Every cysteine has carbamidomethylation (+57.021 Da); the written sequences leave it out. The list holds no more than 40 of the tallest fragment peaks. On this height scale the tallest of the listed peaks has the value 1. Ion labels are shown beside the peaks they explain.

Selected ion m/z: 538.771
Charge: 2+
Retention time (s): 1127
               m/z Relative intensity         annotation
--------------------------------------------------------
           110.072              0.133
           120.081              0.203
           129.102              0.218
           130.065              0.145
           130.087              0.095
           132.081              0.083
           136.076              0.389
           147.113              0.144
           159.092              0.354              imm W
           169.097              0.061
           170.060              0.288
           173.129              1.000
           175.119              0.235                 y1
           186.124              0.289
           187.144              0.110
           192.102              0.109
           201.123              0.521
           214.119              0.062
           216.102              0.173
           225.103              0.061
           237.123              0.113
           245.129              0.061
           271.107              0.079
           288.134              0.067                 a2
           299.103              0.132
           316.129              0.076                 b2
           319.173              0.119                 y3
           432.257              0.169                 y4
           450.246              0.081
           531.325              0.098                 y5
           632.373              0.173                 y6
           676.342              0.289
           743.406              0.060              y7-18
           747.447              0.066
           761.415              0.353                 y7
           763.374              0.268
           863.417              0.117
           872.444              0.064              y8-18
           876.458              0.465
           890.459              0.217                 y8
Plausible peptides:
1) WEETVLGSR - confident, 99%
Theoretical neutral mass: 1075.5298 Da
Share of listed intensity explained: 26%
Cleavages seen: 7 of 8
Precursor neutral mass: 1075.527 Da

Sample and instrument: Digested with trypsin. MS instrument: Q Exactive.